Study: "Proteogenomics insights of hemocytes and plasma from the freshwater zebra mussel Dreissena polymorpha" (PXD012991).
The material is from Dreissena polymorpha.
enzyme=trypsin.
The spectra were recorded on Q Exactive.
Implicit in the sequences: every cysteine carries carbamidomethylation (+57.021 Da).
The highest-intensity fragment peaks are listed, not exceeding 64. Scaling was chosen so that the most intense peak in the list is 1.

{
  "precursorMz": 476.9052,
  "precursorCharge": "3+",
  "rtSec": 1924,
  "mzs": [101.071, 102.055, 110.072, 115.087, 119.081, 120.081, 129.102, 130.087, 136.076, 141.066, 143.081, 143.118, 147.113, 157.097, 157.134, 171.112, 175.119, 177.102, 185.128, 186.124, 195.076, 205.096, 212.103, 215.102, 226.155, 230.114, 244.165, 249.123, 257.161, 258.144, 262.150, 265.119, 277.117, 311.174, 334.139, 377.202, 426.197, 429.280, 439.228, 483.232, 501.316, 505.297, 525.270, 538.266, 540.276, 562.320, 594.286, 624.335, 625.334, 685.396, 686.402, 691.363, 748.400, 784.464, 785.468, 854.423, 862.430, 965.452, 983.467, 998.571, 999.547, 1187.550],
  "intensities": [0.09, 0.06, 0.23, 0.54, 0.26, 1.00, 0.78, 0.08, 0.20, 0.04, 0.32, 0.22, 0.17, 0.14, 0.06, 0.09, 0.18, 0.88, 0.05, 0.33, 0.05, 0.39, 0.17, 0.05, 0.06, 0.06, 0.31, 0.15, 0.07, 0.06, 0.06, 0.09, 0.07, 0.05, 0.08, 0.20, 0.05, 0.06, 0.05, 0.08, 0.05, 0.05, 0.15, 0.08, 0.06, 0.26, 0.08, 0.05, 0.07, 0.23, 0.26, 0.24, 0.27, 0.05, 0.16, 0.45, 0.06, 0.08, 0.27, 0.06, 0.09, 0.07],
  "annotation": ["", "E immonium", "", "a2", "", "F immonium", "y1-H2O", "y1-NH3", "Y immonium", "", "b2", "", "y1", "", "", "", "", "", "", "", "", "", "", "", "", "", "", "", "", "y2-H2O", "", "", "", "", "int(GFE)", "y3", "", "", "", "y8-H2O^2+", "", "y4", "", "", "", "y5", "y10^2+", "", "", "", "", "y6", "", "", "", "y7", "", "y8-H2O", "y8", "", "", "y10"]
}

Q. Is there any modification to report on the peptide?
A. No modifications to list.

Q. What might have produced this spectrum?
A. AAVGFEYEGKTEK (near certain, 99%)

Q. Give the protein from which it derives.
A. SH3 domain-containing protein (DPMN_053026, A0A9D4CMY5), residues 136 to 148.

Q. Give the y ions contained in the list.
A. y1, y3, y4, y5, y6, y7, y8 and y10.

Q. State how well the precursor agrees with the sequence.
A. theoretical_mz=476.9050; error=+0.4 ppm.